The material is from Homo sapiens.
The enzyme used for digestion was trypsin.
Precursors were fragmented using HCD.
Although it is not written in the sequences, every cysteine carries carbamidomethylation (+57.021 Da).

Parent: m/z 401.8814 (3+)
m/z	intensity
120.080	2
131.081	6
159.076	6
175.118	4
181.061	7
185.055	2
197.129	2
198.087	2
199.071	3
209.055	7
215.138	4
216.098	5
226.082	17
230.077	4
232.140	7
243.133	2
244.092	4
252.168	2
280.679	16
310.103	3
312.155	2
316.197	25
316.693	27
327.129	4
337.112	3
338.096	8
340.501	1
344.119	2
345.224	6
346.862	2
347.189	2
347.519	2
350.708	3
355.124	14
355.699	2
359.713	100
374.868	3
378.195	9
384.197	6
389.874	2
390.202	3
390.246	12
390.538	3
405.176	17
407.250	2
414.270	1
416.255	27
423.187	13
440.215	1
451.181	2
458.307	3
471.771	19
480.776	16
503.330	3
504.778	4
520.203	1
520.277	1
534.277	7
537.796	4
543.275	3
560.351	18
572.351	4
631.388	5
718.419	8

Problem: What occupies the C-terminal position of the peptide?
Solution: R (arginine).

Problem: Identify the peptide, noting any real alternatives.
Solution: ENELSAGLSKR (high)

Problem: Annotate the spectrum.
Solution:
131.081  SA-CO internal
159.076  SA internal
175.118  y1
215.138  EL-CO internal
216.098  a2
226.082  b2-H2O
243.133  EL internal
244.092  b2
252.168  y4^2
280.679  y5^2
316.197  y6^2
350.708  y7-H2O^2
355.124  b3-H2O
359.713  y7^2
390.246  y3
407.250  y8-H2O^2
416.255  y8^2
471.771  y9-H2O^2
480.776  y9^2
503.330  y4
537.796  y10^2
560.351  y5
631.388  y6
718.419  y7

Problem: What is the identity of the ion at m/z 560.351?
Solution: m/z 560.351 = y5; the last 5 residues (GLSKR), charge 1+.